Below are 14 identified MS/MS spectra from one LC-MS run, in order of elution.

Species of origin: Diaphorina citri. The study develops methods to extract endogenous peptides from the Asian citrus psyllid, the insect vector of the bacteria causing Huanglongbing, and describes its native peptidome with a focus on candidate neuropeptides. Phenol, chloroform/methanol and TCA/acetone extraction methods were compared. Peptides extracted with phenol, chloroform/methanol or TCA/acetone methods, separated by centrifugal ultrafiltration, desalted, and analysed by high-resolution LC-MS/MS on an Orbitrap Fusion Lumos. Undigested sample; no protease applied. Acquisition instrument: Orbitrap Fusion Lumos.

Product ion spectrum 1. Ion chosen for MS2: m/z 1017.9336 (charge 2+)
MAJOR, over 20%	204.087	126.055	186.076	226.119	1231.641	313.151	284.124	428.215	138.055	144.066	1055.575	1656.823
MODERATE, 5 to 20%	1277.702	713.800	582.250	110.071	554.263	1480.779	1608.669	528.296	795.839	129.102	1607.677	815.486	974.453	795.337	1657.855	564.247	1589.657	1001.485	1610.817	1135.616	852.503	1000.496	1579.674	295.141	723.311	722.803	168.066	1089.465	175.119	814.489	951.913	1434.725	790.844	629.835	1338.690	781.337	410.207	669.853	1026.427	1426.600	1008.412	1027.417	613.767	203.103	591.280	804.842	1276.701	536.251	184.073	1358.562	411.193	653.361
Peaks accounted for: 203.103: y2 +SP; 428.215: y4 +PQ; 591.280: y5 +Y; 795.839: y14^2; 582.250: b5; 1089.465: b10; 613.767: b11^2 +H; 722.803: b13^2 +MS; 1607.677: b14 +Y; 313.151: y3-H2O; 410.207: y4-H2O; 411.193: y4-NH3; 564.247: b5-H2O; 1426.600: b13-H2O; 713.800: b13-H2O^2; 1589.657: b14-H2O; 795.337: b14-H2O^2; 554.263: a5; 1579.674: a14; 110.071: imm(H); 723.311: b13^2 M+1; 1608.669: b14 M+1
Peptide call: EDLSHPSHADHMSYPQSP 0.90
Mods: none; Precursor mass error: -0.5 ppm; From protein: AstB (A0A2U9PFQ0)

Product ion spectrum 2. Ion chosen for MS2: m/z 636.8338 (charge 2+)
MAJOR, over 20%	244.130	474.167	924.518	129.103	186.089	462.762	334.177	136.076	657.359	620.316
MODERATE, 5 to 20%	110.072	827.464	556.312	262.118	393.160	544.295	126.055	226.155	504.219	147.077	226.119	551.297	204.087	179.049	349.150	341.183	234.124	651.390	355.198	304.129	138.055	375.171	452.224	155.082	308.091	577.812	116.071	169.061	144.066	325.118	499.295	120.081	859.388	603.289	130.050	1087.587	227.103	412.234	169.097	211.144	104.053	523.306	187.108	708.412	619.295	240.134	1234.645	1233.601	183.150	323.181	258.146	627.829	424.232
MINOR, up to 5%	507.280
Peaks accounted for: 499.295: y5; 556.312: y6 +G; 657.359: y7 +T; 827.464: y9 +GI; 924.518: y10 +P; 462.762: y10^2; 1087.587: y11 +Y; 544.295: y11^2; 186.089: b2 +AN; 349.150: b3 +Y; 169.061: b2-NH3; 627.829: precursor-H2O^2; 375.171: int NYP; 136.076: imm(Y)
Peptide call: ANYPGITGPKGPT 0.99
Mods: none; Precursor mass error: +1.6 ppm; From protein: Collagen alpha-2(I) chain-like (LOC103511291, A0A3Q0IX84)

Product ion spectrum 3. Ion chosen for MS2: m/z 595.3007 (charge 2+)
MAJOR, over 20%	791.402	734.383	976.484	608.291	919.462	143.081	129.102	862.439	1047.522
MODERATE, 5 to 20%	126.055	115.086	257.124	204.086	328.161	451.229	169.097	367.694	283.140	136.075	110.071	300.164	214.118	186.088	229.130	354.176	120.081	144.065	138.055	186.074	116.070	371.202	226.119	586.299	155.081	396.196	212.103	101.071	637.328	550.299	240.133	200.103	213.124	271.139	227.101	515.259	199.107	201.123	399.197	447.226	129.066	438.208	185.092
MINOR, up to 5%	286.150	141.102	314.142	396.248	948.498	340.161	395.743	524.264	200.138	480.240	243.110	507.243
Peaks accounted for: 451.229: y3 +RFE; 550.299: y4 +V; 637.328: y5 +S; 734.383: y6 +P; 367.694: y6^2; 791.402: y7 +G; 862.439: y8 +A; 919.462: y9 +G; 976.484: y10 +G; 1047.522: y11 +A; 524.264: y11^2; 143.081: b2 +AA; 214.118: b3 +A; 271.139: b4 +G; 328.161: b5 +G; 399.197: b6 +A; 515.259: y11-H2O^2; 438.208: b7-H2O; 115.086: a2; 300.164: a5; 371.202: a6; 586.299: precursor-H2O^2; 101.071: int AG-CO; 129.066: int AG; 155.081: int GP; 185.092: int PS; 186.088: int AGG; 200.103: int AAG; 226.119: int AGP; 243.110: int GGAG; 257.124: int AAGG; 283.140: int GAGP; 120.081: imm(F)
Peptide call: AAAGGAGPSVRFE 0.99
Mods: none; Precursor mass error: -1.6 ppm; From protein: Eukaryotic translation initiation factor 3 subunit A (LOC103510513, A0A1S3D369)

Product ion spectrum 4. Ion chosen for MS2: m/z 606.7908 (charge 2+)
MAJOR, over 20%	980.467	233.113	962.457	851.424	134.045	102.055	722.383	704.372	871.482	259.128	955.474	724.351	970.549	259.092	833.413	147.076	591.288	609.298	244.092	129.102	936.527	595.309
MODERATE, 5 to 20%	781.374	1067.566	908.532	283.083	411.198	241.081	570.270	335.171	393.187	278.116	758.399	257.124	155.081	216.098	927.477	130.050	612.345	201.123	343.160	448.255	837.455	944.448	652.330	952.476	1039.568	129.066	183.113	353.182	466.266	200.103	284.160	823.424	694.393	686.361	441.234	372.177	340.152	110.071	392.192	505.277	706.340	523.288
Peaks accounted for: 134.045: y1 +D; 233.113: y2 +V; 129.066: b2 +AG; 200.103: b3 +A; 257.124: b4 +G; 411.198: b6 +PG; 609.298: b8 +PT; 722.383: b9 +I; 851.424: b10 +E; 980.467: b11 +E; 393.187: b6-H2O; 591.288: b8-H2O; 704.372: b9-H2O; 833.413: b10-H2O; 962.457: b11-H2O; 823.424: a10; 952.476: a11; 155.081: int GP; 241.081: int EE-H2O; 259.092: int EE; 353.182: int PGPT; 372.177: int IEE; 441.234: int PTIE; 466.266: int PGPTI; 595.309: int PGPTIE; 102.055: imm(E)
Peptide call: AGAGPGPTIEEVD 0.99
Mods: none; Precursor mass error: +0.0 ppm; From protein: Heat shock 70 kDa protein cognate 4 (LOC103522980, A0A1S3DSA6)

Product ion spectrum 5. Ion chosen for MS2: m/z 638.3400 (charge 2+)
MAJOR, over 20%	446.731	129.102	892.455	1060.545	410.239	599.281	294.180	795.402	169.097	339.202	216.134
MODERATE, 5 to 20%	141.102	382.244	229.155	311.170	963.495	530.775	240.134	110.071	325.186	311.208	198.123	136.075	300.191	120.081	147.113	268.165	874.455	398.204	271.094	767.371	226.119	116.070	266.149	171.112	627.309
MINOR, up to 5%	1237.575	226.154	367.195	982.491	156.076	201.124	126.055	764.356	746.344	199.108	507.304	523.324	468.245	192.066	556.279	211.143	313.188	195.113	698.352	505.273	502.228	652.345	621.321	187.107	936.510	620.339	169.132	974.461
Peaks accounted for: 147.113: y1 +K; 294.180: y2 +F; 556.279: y4 +FD; 627.309: y5 +A; 698.352: y6 +A; 795.402: y7 +P; 398.204: y7^2; 892.455: y8 +P; 446.731: y8^2; 963.495: y9 +A; 1060.545: y10 +P; 530.775: y10^2; 216.134: b2 +SK; 313.188: b3 +P; 325.186: b7^2; 982.491: b10 +AFD; 129.102: y1-H2O; 198.123: b2-H2O; 199.108: b2-NH3; 367.195: b4-NH3; 141.102: int PA-CO; 169.097: int PA; 195.113: int PP; 226.154: int KP; 240.134: int PAA; 266.149: int PAP; 502.228: int PAAFD; 505.273: int PAPPAA; 599.281: int PPAAFD; 120.081: imm(F)
Peptide call: SKPAPPAAFDFK 0.99
Mods: none; Precursor mass error: -0.4 ppm; From protein: Proteoglycan 4-like (LOC103524980, A0A3Q0INY9)

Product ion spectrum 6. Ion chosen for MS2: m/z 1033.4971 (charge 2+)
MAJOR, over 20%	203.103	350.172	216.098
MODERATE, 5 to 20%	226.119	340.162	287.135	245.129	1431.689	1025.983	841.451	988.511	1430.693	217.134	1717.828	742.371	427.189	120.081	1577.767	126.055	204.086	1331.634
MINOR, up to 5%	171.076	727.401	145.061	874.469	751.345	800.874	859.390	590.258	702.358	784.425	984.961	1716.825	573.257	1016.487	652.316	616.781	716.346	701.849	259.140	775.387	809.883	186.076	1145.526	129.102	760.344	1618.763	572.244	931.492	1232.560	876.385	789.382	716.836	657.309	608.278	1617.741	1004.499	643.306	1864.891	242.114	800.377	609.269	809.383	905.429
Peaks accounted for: 203.103: y2 +PS; 350.172: y3 +F; 145.061: b2 +SG; 216.098: b3 +A; 287.135: b4 +A; 876.385: b9; 1617.741: b17; 809.383: b17^2; 1716.825: b18 +V; 874.469: y8-H2O; 608.278: b7-H2O; 609.269: b7-NH3; 800.377: b17-H2O^2; 800.874: b17-NH3^2; 259.140: a4; 217.134: int FP-CO; 226.119: int PQ; 242.114: int GPS; 245.129: int FP; 340.162: int PQN; 590.258: int PQNSY; 120.081: imm(F); 809.883: b17^2 M+1; 1717.828: b18 M+1
Peptide call: SGAAPQNSYGGPSKESVVFPS 0.90
Mods: none; Precursor mass error: +2.1 ppm; From protein: Protein yellow-like (LOC103513958, A0A1S3D9F2)

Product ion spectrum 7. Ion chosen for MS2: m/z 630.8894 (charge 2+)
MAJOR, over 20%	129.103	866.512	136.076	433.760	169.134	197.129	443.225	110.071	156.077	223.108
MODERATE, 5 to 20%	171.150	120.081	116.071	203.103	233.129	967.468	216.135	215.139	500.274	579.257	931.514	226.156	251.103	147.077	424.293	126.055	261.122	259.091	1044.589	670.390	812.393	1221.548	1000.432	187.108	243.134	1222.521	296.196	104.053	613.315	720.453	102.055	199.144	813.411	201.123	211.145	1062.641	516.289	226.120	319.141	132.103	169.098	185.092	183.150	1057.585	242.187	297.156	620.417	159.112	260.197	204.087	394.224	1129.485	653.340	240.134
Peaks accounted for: 147.077: y1 +Q; 443.225: y4 +PAQ; 670.390: y6 +KV; 866.512: y8 +PV; 433.760: y8^2; 1062.641: y10 +PV; 199.144: b2 +VV; 296.196: b3 +P; 171.150: a2; 297.156: int PAQ; 424.293: int VPVK; 620.417: int PVPVKV
Peptide call: VVPVPVKVPAQQ 0.95
Mods: none; Precursor mass error: +3.2 ppm; From protein: Cuticle protein 8-like (LOC103512186, A0A1S4EF94)

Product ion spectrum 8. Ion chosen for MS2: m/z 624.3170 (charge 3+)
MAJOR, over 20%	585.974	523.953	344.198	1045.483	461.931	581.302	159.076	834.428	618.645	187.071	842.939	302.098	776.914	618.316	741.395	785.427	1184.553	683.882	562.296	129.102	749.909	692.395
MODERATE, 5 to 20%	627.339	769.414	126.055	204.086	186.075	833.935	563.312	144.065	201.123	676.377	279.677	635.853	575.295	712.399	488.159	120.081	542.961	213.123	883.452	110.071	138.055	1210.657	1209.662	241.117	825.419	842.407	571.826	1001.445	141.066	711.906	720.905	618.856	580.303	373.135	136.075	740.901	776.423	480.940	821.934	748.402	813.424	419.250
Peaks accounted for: 344.198: y5^2; 571.826: y9^2; 635.853: y10^2 +Q; 692.395: y11^2 +L; 749.909: y12^2 +D; 785.427: y13^2 +A; 523.953: y13^3; 842.939: y14^2 +D; 562.296: y14^3; 585.974: y15^3 +A; 187.071: b2 +DA; 302.098: b3 +D; 373.135: b4 +A; 488.159: b5 +D; 1184.553: b11; 563.312: y9-NH3^2; 627.339: y10-NH3^2; 683.882: y11-NH3^2; 740.901: y12-H2O^2; 741.395: y12-NH3^2; 776.423: y13-H2O^2; 776.914: y13-NH3^2; 833.935: y14-H2O^2; 834.428: y14-NH3^2; 159.076: a2; 618.316: precursor-H2O^3; 618.645: precursor-NH3^3
Peptide call: DADADLQARLDNLRRE 0.90
Mods: none; Precursor mass error: -0.1 ppm; From protein: Charged multivesicular body protein 2a isoform X1 (LOC103518178, A0A1S3DI33)

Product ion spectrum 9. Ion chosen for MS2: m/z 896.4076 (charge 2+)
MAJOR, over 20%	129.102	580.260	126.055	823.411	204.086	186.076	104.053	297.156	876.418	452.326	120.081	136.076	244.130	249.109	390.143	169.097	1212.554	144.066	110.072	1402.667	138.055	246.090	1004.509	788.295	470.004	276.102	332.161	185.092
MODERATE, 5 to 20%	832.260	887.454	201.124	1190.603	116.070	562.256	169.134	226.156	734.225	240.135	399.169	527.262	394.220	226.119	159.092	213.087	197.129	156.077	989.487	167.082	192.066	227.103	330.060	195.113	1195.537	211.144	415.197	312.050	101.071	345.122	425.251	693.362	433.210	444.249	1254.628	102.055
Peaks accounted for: 249.109: y2 +TE; 580.260: y5 +PSF; 876.418: y8 +PAQ; 1004.509: y9 +K; 1190.603: y10 +W; 1402.667: y12 +PD; 276.102: b3 +SGM; 390.143: b4 +N; 788.295: b7 +PDW; 1212.554: b11; 562.256: y5-H2O; 1195.537: b11-NH3; 297.156: int PAQ; 332.161: int PSF; 399.169: int PDW; 425.251: int KPAQ; 433.210: int PSFT; 527.262: int PDWK; 101.071: imm(Q); 102.055: imm(E); 104.053: imm(M); 120.081: imm(F); 159.092: imm(W)
Peptide call: SGMNPDWKPAQPSFTE 0.90
Mods: none; Precursor mass error: +4.1 ppm; From protein: NADH dehydrogenase [ubiquinone] 1 beta subcomplex subunit 10 (LOC103522507, A0A3Q0JMM6)

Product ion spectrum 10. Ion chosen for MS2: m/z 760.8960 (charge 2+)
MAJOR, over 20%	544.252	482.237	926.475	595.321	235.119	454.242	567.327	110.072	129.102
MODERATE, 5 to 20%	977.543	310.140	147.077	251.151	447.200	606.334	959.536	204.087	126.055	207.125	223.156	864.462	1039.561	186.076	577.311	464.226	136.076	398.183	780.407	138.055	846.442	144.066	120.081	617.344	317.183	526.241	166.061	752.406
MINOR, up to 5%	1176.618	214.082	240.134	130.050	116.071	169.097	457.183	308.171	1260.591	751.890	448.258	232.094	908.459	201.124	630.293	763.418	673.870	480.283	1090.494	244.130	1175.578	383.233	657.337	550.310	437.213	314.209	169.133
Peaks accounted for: 147.077: y1 +Q; 310.140: y2 +Y; 447.200: y3 +H; 544.252: y4 +P; 657.337: y5 +I; 926.475: y8 +PAT; 1039.561: y9 +I; 1176.618: y10 +H; 673.870: y12^2 +GL; 232.094: b3 +SSG; 482.237: b5 +LH; 595.321: b6 +I; 763.418: b8 +PA; 864.462: b9 +T; 977.543: b10 +I; 606.334: b12^2 +PH; 130.050: y1-NH3; 526.241: y4-H2O; 908.459: y8-H2O; 214.082: b3-H2O; 464.226: b5-H2O; 577.311: b6-H2O; 846.442: b9-H2O; 959.536: b10-H2O; 454.242: a5; 567.327: a6; 751.890: precursor-H2O^2; 169.097: int PA; 207.125: int PH-CO; 223.156: int LH-CO; 235.119: int PH; 251.151: int LH; 308.171: int GLH; 398.183: int PHY; 480.283: int PATIP; 617.344: int PATIPH; 110.072: imm(H); 136.076: imm(Y)
Peptide call: SSGLHIPATIPHYQ 0.99
Mods: none; Precursor mass error: -0.6 ppm; From protein: PDZ and LIM domain protein Zasp-like (LOC103515161, A0A3Q0J5H7)

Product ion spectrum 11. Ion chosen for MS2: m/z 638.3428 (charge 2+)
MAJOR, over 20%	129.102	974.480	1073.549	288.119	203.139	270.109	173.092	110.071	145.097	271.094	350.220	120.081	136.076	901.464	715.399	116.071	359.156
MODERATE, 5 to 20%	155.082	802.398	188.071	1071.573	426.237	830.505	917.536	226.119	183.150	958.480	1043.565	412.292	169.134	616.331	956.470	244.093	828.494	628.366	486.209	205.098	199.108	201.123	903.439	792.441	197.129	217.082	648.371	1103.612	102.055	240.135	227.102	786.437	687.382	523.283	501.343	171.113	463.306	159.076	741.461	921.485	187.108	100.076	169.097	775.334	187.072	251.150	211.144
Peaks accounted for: 203.139: y2 +LA; 501.343: y5 +KAV; 830.505: y8 +TDL; 917.536: y9 +S; 1103.612: y11 +DA; 173.092: b2 +AT; 288.119: b3 +D; 359.156: b4 +A; 903.439: b9; 974.480: b10 +A; 1073.549: b11 +V; 155.082: b2-H2O; 270.109: b3-H2O; 956.470: b10-H2O; 145.097: a2; 412.292: int LKAV
Peptide call: ATDASTDLKAVLA 0.99
Mods: none; Precursor mass error: -0.6 ppm

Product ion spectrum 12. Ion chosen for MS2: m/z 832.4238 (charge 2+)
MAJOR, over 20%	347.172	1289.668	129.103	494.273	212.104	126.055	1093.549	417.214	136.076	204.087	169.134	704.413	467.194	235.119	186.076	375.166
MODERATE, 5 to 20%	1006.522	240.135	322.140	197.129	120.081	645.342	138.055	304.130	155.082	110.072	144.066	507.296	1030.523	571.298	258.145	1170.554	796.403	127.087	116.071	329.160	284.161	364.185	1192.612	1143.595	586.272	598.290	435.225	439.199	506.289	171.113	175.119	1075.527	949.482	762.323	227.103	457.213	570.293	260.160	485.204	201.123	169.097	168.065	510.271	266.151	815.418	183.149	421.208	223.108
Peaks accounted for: 260.160: y2 +IQ; 494.273: y4 +PH; 704.413: y6 +PL; 949.482: y9 +GGM; 1006.522: y10 +G; 1093.549: y11 +S; 1192.612: y12 +V; 1289.668: y13 +P; 645.342: y13^2; 155.082: b2 +GP; 212.104: b3 +G; 375.166: b4 +Y; 571.298: b6 +PV; 1170.554: b13; 1075.527: y11-H2O; 127.087: a2; 347.172: a4; 266.151: int PVS-H2O; 284.161: int PVS; 417.214: int GYPV; 110.072: imm(H); 136.076: imm(Y)
Peptide call: GPGYPVSGGGMPLPHIQ 0.90
Mods: none; Precursor mass error: +8.6 ppm; From protein: Vacuolar protein sorting-associated protein 37C isoform X1 (LOC103507756, A0A1S3CYP5)

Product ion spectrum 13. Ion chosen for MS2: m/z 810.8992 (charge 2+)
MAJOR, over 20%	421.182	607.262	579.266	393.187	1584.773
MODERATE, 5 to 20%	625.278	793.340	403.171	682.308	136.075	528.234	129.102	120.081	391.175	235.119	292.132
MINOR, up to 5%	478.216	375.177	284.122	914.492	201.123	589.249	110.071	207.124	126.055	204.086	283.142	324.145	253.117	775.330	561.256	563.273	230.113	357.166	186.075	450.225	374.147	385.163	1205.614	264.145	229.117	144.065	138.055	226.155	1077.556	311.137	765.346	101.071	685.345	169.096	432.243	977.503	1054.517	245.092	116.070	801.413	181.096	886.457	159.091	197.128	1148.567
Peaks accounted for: 253.117: y2 +FS; 229.117: b2 +DL; 801.413: b8; 914.492: b9 +L; 1077.556: b10 +Y; 1205.614: b11 +Q; 201.123: a2; 101.071: imm(Q); 120.081: imm(F); 136.075: imm(Y)
Peptide call: DLGTKQTGLYQYFS 0.90
Mods: none; Precursor mass error: +0.4 ppm; From protein: Uncharacterized protein LOC103506208 (LOC103506208, A0A3Q0ILI8)

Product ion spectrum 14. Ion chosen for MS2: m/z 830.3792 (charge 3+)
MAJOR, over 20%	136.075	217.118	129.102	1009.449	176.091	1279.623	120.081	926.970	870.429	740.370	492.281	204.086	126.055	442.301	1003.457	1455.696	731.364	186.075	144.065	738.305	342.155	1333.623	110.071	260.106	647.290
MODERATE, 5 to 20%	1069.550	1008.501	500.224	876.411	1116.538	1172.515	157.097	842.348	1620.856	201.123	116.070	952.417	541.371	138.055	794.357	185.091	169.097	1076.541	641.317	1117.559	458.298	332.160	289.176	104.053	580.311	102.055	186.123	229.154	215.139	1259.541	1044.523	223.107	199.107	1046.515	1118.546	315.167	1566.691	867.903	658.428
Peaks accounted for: 342.155: y2 +HW; 500.224: y4 +GT; 647.290: y5 +F; 794.357: y6 +F; 952.417: y8 +GT; 1009.449: y9 +G; 1172.515: y10 +Y; 1259.541: y11 +S; 876.411: y16^2; 186.123: b2 +GK; 315.167: b3 +E; 738.305: b6 +YME; 1003.457: b9 +PPA; 1116.538: b10 +L; 867.903: y16-NH3^2; 169.097: b2-NH3; 580.311: int PPALNS; 102.055: imm(E); 104.053: imm(M); 110.071: imm(H); 120.081: imm(F); 136.075: imm(Y)
Peptide call: GKEYMEPPALNSYGGTFFGTHW 0.99
Mods: none; Precursor mass error: -0.0 ppm; From protein: Uncharacterized protein LOC103512374 (LOC103512376, A0A1S4EFQ3)